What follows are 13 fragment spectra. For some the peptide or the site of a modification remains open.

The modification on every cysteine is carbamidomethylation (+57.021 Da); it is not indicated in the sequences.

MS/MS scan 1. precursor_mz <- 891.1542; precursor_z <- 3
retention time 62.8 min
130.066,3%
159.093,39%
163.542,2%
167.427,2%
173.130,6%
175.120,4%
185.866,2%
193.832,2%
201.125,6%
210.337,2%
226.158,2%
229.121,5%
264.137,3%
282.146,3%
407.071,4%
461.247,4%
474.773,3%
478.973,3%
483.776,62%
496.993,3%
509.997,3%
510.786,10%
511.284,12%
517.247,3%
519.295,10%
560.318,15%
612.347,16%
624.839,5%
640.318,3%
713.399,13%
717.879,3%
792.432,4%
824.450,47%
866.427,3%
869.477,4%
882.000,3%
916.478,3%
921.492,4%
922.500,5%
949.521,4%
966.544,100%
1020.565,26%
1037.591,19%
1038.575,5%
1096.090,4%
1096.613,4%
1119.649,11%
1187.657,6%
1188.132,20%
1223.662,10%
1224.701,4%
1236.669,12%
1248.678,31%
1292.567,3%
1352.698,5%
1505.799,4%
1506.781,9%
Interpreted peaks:
| m/z | ion |
|---|---|
| 175.120 | y1 |
| 612.347 | y5 |
| 713.399 | y6 |
| 966.544 | y9 |
| 483.776 | y9++ |
| 1037.591 | y10 |
| 519.295 | y10++ |
| 1223.662 | y11 |
| 1352.698 | y12 |
| 824.450 | y23+++ |
| 201.125 | b2 |
| 949.521 | y9-NH3 |
| 474.773 | y9-H2O++ |
| 510.786 | y10-NH3++ |
| 717.879 | y13-NH3++ |
| 173.130 | a2 |
| 226.158 | int(PK) |
| 229.121 | int(VE) |
| 264.137 | int(PPS-H2O) |
| 282.146 | int(PPS) |
| 640.318 | int(PPSPFN) |
| 159.093 | imm. W |
| 511.284 | y10-NH3++ isotope |
Matches:
1. SLPPSPFNAPLVVEWAPGVTPKPDR (85%)
Share of listed intensity explained: 64%

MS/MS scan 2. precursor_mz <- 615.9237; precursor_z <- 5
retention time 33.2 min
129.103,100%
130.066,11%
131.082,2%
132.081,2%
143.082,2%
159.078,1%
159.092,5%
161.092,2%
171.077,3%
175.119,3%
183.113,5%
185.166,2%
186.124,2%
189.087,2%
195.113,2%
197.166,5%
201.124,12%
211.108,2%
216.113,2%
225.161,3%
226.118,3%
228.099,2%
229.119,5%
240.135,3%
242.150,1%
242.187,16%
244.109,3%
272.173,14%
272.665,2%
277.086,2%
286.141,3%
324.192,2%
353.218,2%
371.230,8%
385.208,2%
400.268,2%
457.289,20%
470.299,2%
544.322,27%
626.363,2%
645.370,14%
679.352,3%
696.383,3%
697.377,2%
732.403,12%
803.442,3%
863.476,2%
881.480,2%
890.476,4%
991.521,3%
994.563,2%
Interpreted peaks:
| m/z | ion |
|---|---|
| 175.119 | y1 |
| 272.173 | y2 |
| 400.268 | y3 |
| 457.289 | y4 |
| 544.322 | y5 |
| 272.665 | y5++ |
| 645.370 | y6 |
| 732.403 | y7 |
| 803.442 | y8 |
| 890.476 | y9 |
| 991.521 | y10 |
| 242.187 | b2 |
| 371.230 | b3 |
| 470.299 | b4 |
| 225.161 | b2-NH3 |
| 353.218 | b3-H2O |
| 131.082 | int(AS-CO) |
| 159.078 | int(AS) |
| 161.092 | int(TS-CO) |
| 171.077 | int(TS-H2O) |
| 183.113 | int(SI-H2O) |
| 186.124 | int(KG) |
| 189.087 | int(TS) |
| 201.124 | int(SI) |
| 211.108 | int(EV-H2O) |
| 216.113 | int(GW-CO) |
| 229.119 | int(EV) |
| 242.150 | int(LQ) |
| 244.109 | int(GW) |
| 277.086 | int(M(+15.99)E) |
| 159.092 | imm. W |
Matches:
1. LKEVLQRPASIM(+15.99)ESDKGWTSASTSGKPR (90%)
Share of listed intensity explained: 55%

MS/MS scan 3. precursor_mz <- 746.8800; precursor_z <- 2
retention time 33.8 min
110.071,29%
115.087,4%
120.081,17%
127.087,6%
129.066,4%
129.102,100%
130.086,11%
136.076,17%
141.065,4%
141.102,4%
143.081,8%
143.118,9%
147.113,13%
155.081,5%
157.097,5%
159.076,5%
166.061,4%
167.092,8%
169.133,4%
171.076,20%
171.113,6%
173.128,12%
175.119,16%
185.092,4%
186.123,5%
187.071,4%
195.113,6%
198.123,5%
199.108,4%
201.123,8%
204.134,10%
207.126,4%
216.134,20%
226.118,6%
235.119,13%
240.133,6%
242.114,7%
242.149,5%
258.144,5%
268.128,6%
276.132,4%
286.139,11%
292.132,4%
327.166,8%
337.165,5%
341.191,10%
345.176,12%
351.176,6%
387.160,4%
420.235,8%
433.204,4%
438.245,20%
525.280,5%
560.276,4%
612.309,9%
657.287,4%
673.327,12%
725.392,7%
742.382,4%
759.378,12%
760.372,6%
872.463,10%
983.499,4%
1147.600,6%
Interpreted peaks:
| m/z | ion |
|---|---|
| 147.113 | y1 |
| 204.134 | y2 |
| 341.191 | y3 |
| 438.245 | y4 |
| 525.280 | y5 |
| 612.309 | y6 |
| 759.378 | y7 |
| 872.463 | y8 |
| 1147.600 | y10 |
| 216.134 | b2 |
| 345.176 | b3 |
| 673.327 | b12++ |
| 129.102 | y1-H2O |
| 130.086 | y1-NH3 |
| 186.123 | y2-H2O |
| 420.235 | y4-H2O |
| 983.499 | y9-NH3 |
| 198.123 | b2-H2O |
| 199.108 | b2-NH3 |
| 327.166 | b3-H2O |
| 110.071 | imm. H |
| 120.081 | imm. F |
Matches:
1. SKEFQLFSSPHGK via the M+1 peak (90%)
Share of listed intensity explained: 55%

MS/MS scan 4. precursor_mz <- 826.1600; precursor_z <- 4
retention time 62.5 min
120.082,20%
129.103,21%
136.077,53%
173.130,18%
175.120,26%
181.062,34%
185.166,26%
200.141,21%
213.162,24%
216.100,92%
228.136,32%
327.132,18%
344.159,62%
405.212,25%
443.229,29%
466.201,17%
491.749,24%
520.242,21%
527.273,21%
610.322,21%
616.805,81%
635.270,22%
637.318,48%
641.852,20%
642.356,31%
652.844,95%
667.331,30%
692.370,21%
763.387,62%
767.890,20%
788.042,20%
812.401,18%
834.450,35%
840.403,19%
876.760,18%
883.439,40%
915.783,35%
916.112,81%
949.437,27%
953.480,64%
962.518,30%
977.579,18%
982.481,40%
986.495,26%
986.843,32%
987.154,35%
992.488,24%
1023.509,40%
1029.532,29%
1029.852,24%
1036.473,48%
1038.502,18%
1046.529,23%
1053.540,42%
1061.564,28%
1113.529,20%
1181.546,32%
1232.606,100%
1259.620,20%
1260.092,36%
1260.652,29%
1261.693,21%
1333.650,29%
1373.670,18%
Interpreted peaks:
| m/z | ion |
|---|---|
| 175.120 | y1 |
| 405.212 | y3 |
| 520.242 | y4 |
| 635.270 | y5 |
| 949.437 | y7 |
| 1036.473 | y8 |
| 1232.606 | y10 |
| 616.805 | y10++ |
| 1333.650 | y11 |
| 667.331 | y11++ |
| 1181.546 | y19++ |
| 788.042 | y19+++ |
| 1259.620 | y21++ |
| 915.783 | y23+++ |
| 953.480 | y24+++ |
| 986.495 | y25+++ |
| 216.100 | b2 |
| 344.159 | b3 |
| 443.229 | b4 |
| 327.132 | b3-NH3 |
| 1260.652 | b22-H2O++ |
| 136.077 | imm. Y |
| 916.112 | y23+++ isotope |
Matches:
1. SQQVIVQGVHELYDLEETPVSWKDDTER via the M+1 peak (50%)
2. SQQVIVQ(+0.98)GVHELYDLEETPVSWKDDTER (40%)

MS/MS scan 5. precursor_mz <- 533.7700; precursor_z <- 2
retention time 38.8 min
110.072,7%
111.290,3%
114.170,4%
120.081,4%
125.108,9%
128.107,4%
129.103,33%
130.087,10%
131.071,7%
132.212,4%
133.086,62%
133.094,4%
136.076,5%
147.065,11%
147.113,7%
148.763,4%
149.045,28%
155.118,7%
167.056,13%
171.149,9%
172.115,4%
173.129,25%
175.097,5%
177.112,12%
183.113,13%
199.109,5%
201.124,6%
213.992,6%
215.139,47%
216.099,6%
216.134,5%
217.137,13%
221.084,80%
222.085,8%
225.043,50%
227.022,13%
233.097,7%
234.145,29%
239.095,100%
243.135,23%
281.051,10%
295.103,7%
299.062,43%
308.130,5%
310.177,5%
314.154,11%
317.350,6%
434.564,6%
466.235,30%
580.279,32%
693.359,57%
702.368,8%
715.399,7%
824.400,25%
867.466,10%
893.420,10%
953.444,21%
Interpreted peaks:
| m/z | ion |
|---|---|
| 147.113 | y1 |
| 234.145 | y2 |
| 466.235 | y4 |
| 580.279 | y5 |
| 693.359 | y6 |
| 824.400 | y7 |
| 243.135 | b2 |
| 129.103 | y1-H2O |
| 130.087 | y1-NH3 |
| 216.134 | y2-H2O |
| 893.420 | y8-H2O |
| 128.107 | a1 |
| 215.139 | a2 |
Matches:
1. (+42.01)-LSMINTMSK (99%)
Share of listed intensity explained: 32%

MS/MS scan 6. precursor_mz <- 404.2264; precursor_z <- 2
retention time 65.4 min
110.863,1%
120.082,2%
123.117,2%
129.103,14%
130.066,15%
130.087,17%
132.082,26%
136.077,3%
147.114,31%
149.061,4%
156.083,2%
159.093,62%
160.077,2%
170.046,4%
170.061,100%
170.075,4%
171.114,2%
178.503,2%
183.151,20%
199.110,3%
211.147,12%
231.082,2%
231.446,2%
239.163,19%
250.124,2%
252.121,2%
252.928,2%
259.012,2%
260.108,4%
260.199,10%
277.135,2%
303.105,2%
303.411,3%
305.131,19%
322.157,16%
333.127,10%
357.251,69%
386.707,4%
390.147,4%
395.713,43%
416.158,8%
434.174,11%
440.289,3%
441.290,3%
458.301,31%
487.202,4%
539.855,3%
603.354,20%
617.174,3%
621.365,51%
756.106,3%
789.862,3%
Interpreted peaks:
| m/z | ion |
|---|---|
| 147.114 | y1 |
| 260.199 | y2 |
| 357.251 | y3 |
| 458.301 | y4 |
| 621.365 | y5 |
| 129.103 | y1-H2O |
| 130.087 | y1-NH3 |
| 440.289 | y4-H2O |
| 603.354 | y5-H2O |
| 322.157 | a2 |
| 395.713 | precursor-NH3++ |
| 171.114 | int(TP-CO) |
| 183.151 | int(PI-CO) |
| 199.110 | int(TP) |
| 211.147 | int(PI) |
| 136.077 | imm. Y |
| 159.093 | imm. W |
Matches:
1. WYTPIK (99%)
Share of listed intensity explained: 59%

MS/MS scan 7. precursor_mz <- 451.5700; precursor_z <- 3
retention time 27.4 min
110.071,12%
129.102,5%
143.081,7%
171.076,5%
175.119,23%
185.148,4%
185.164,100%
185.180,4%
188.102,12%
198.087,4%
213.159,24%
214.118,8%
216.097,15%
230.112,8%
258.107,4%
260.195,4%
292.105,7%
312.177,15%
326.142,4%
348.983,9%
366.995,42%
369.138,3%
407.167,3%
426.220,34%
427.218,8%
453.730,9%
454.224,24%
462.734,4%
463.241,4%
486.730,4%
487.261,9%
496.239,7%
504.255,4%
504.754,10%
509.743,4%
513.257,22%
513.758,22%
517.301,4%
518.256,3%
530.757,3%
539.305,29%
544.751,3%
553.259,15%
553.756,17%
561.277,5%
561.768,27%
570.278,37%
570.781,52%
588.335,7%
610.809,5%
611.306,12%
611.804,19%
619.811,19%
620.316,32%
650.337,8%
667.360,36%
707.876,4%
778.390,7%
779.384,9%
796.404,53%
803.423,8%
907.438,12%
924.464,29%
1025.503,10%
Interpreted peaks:
| m/z | ion |
|---|---|
| 175.119 | y1 |
| 312.177 | y2 |
| 426.220 | y3 |
| 539.305 | y4 |
| 667.360 | y5 |
| 796.404 | y6 |
| 924.464 | y7 |
| 462.734 | y7++ |
| 1025.503 | y8 |
| 513.257 | y8++ |
| 570.278 | y9++ |
| 619.811 | y10++ |
| 213.159 | b2 |
| 650.337 | y5-NH3 |
| 778.390 | y6-H2O |
| 779.384 | y6-NH3 |
| 907.438 | y7-NH3 |
| 453.730 | y7-H2O++ |
| 454.224 | y7-NH3++ |
| 504.255 | y8-H2O++ |
| 561.277 | y9-H2O++ |
| 561.768 | y9-NH3++ |
| 610.809 | y10-H2O++ |
| 611.306 | y10-NH3++ |
| 185.164 | a2 |
| 188.102 | int(NT-CO) |
| 198.087 | int(NT-H2O) |
| 214.118 | int(VN) |
| 216.097 | int(NT) |
| 230.112 | int(TQ) |
| 258.107 | int(QE) |
| 110.071 | imm. H |
| 504.754 | y8-H2O++ isotope |
| 513.758 | y8++ isotope |
| 570.781 | y9++ isotope |
| 611.804 | y10-NH3++ isotope |
| 620.316 | y10++ isotope |
Matches:
1. IVNTQEQLNHR via the M+1 peak (50%)
2. IVN(+0.98)TQEQLNHR (35%)

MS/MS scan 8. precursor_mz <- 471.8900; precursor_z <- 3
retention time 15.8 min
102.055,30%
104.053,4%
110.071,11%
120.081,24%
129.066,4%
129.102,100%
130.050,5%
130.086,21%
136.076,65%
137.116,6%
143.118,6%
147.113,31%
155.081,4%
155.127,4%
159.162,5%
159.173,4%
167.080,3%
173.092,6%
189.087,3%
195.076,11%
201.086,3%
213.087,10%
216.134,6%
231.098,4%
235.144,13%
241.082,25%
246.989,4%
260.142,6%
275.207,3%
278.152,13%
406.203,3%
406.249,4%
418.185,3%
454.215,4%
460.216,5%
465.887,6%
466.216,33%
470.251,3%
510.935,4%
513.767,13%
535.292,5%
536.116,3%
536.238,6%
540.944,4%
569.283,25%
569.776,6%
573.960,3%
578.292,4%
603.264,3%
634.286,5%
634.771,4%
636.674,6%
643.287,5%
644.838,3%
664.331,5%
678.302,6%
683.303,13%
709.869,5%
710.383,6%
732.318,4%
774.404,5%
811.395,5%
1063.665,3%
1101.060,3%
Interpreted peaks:
| m/z | ion |
|---|---|
| 147.113 | y1 |
| 275.207 | y2 |
| 406.249 | y3 |
| 535.292 | y4 |
| 664.331 | y5 |
| 811.395 | y6 |
| 406.203 | y6++ |
| 470.251 | y7++ |
| 513.767 | y8++ |
| 578.292 | y9++ |
| 603.264 | b5 |
| 634.286 | b10++ |
| 129.102 | y1-H2O |
| 130.086 | y1-NH3 |
| 569.283 | y9-H2O++ |
| 569.776 | y9-NH3++ |
| 241.082 | b2-H2O |
| 732.318 | b6-H2O |
| 102.055 | a1 |
| 231.098 | a2 |
| 465.887 | precursor-H2O+++ |
| 466.216 | precursor-NH3+++ |
| 216.134 | int(SK) |
| 260.142 | int(MK) |
| 104.053 | imm. M |
| 120.081 | imm. F |
Matches:
1. EEESKFEEMKK (99%)
Share of listed intensity explained: 58%

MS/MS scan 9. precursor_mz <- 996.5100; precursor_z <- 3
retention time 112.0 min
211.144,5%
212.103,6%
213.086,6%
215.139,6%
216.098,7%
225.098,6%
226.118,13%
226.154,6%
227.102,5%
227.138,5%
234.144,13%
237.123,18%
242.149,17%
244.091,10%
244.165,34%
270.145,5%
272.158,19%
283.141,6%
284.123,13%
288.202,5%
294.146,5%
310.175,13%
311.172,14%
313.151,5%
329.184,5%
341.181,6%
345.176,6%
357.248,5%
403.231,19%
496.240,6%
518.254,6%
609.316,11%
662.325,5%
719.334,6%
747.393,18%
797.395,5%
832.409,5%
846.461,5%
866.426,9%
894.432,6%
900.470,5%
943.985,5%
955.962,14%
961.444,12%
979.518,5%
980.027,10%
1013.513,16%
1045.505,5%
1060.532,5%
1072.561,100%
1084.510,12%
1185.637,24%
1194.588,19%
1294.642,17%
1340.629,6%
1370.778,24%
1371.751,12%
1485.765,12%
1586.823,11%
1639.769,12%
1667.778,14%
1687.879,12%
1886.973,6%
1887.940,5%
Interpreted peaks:
| m/z | ion |
|---|---|
| 403.231 | y3 |
| 518.254 | y4 |
| 747.393 | y6 |
| 846.461 | y7 |
| 1072.561 | y9 |
| 1185.637 | y10 |
| 1370.778 | y12 |
| 1485.765 | y13 |
| 1586.823 | y14 |
| 1687.879 | y15 |
| 1886.973 | y17 |
| 943.985 | y17++ |
| 979.518 | y18++ |
| 1194.588 | y21++ |
| 1294.642 | y23++ |
| 272.158 | b3 |
| 1084.510 | b10-NH3 |
| 244.165 | a3 |
| 211.144 | int(LP) |
| 216.098 | int(QS) |
| 227.102 | int(PE) |
| 242.149 | int(LQ) |
| 345.176 | int(TKD) |
| 980.027 | y18++ isotope |
Matches:
1. SALQSIN(+0.98)EWAAQTTDGKLPEVTKDVER (95%)
Share of listed intensity explained: 55%

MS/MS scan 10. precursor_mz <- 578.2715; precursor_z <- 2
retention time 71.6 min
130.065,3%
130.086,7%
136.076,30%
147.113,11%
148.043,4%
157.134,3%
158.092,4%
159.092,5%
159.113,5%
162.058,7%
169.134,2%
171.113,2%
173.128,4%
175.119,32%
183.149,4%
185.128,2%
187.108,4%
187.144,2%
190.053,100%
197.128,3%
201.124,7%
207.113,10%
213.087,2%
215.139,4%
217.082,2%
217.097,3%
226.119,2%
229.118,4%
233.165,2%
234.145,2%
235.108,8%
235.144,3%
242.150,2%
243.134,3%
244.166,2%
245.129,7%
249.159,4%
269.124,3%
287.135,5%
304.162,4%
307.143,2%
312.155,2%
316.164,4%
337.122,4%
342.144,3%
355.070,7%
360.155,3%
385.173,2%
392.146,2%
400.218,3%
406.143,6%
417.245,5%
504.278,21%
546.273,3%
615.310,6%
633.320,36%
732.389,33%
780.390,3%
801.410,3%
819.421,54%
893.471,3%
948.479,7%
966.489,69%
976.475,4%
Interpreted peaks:
| m/z | ion |
|---|---|
| 175.119 | y1 |
| 304.162 | y2 |
| 417.245 | y3 |
| 504.278 | y4 |
| 633.320 | y5 |
| 732.389 | y6 |
| 819.421 | y7 |
| 966.489 | y8 |
| 190.053 | b1 |
| 337.122 | b2 |
| 158.092 | y1-NH3 |
| 287.135 | y2-NH3 |
| 400.218 | y3-NH3 |
| 615.310 | y5-H2O |
| 801.410 | y7-H2O |
| 948.479 | y8-H2O |
| 360.155 | b3-CH4SO |
| 406.143 | b3-H2O |
| 162.058 | a1 |
| 546.273 | precursor-CH4SO++ |
| 159.113 | int(SV-CO) |
| 173.128 | int(SL-CO) |
| 187.108 | int(SV) |
| 201.124 | int(SL) |
| 207.113 | int(FS-CO) |
| 215.139 | int(LE-CO) |
| 217.082 | int(ES) |
| 217.097 | int(FS-H2O) |
| 229.118 | int(VE) |
| 235.108 | int(FS) |
| 243.134 | int(LE) |
Matches:
1. (+42.01)-M(+15.99)FSVESLER (99%)
Share of listed intensity explained: 76%

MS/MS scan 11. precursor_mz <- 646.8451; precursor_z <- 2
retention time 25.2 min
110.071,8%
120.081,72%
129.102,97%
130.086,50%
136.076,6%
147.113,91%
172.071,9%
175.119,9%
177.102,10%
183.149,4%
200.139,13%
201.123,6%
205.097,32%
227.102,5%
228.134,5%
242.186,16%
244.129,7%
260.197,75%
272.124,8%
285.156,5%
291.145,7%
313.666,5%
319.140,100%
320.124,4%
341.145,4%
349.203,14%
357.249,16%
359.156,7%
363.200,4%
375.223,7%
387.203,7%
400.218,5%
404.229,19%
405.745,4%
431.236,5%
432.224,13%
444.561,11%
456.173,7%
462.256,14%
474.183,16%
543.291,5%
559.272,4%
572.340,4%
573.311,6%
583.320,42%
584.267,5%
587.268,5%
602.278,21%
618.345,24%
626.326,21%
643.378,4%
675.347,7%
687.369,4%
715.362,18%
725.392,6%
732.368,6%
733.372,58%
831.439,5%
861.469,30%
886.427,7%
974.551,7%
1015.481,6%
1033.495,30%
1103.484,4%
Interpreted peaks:
| m/z | ion |
|---|---|
| 147.113 | y1 |
| 260.197 | y2 |
| 375.223 | y3 |
| 462.256 | y4 |
| 618.345 | y6 |
| 733.372 | y7 |
| 861.469 | y8 |
| 431.236 | y8++ |
| 974.551 | y9 |
| 573.311 | y11++ |
| 205.097 | b2 |
| 319.140 | b3 |
| 432.224 | b4 |
| 675.347 | b6 |
| 732.368 | b7 |
| 831.439 | b8 |
| 1033.495 | b10 |
| 129.102 | y1-H2O |
| 130.086 | y1-NH3 |
| 242.186 | y2-H2O |
| 715.362 | y7-H2O |
| 543.291 | b5-NH3 |
| 1015.481 | b10-H2O |
| 177.102 | a2 |
| 291.145 | a3 |
| 404.229 | a4 |
| 172.071 | int(GN) |
| 200.139 | int(NL-CO) |
| 228.134 | int(NL) |
| 244.129 | int(KN(+0.98)) |
| 272.124 | int(N(+0.98)GV) |
| 285.156 | int(GNL) |
| 359.156 | int(N(+0.98)GVS) |
| 400.218 | int(KN(+0.98)GV) |
| 120.081 | imm. F |
Matches:
1. FGNLKN(+0.98)GVSDIK (99%)
Share of listed intensity explained: 77%

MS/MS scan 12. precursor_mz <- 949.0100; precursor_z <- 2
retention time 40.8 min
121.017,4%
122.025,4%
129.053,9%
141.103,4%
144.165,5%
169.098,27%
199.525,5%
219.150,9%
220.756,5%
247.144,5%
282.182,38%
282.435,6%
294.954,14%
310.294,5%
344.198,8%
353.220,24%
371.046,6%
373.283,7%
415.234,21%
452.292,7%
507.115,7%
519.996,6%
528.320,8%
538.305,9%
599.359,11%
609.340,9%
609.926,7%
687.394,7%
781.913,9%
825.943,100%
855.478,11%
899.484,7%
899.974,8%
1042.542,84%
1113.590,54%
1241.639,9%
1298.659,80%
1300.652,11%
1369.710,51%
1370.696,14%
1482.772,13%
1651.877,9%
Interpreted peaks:
| m/z | ion |
|---|---|
| 373.283 | y3 |
| 687.394 | y6 |
| 1042.542 | y9 |
| 1113.590 | y10 |
| 1241.639 | y11 |
| 1298.659 | y12 |
| 1369.710 | y13 |
| 1482.772 | y14 |
| 825.943 | y16++ |
| 899.484 | y17++ |
| 247.144 | b2 |
| 344.198 | b3 |
| 415.234 | b4 |
| 528.320 | b5 |
| 599.359 | b6 |
| 855.478 | b9 |
| 219.150 | a2 |
| 141.103 | int(PA-CO) |
| 169.098 | int(PA) |
| 282.182 | int(PAL) |
| 353.220 | int(PALA) |
Matches:
1. VFPALAGQAPEEQGEIIK (99%)
Share of listed intensity explained: 79%

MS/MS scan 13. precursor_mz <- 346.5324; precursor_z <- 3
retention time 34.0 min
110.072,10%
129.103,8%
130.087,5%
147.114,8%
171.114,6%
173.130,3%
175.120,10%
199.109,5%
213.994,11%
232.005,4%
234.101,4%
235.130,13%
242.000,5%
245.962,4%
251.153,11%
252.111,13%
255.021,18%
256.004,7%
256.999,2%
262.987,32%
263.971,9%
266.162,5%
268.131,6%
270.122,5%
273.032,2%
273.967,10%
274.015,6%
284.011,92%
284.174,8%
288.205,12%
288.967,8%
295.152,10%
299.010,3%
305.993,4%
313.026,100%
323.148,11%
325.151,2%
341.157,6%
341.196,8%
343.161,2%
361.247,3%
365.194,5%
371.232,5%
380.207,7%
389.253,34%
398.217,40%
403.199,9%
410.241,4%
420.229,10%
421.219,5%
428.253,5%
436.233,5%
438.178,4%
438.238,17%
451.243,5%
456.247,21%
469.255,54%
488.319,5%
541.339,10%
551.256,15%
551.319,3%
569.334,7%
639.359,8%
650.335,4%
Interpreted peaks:
| m/z | ion |
|---|---|
| 147.114 | y1 |
| 284.174 | y2 |
| 341.196 | y3 |
| 398.217 | y4 |
| 469.255 | y5 |
| 235.130 | y5++ |
| 639.359 | y7 |
| 199.109 | b2 |
| 456.247 | b5 |
| 569.334 | b6 |
| 129.103 | y1-H2O |
| 130.087 | y1-NH3 |
| 266.162 | y2-H2O |
| 380.207 | y4-H2O |
| 268.131 | b3-H2O |
| 438.238 | b5-H2O |
| 551.319 | b6-H2O |
| 171.114 | a2 |
| 428.253 | a5 |
| 541.339 | a6 |
| 252.111 | int(GGH) |
| 323.148 | int(AGGH) |
| 371.232 | int(SLGL) |
| 110.072 | imm. H |
Matches:
1. PTSLGLAGGHK (99%)
Share of listed intensity explained: 36%

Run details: Sample species: Homo sapiens. Digestion: trypsin. The data were collected using HCD fragmentation.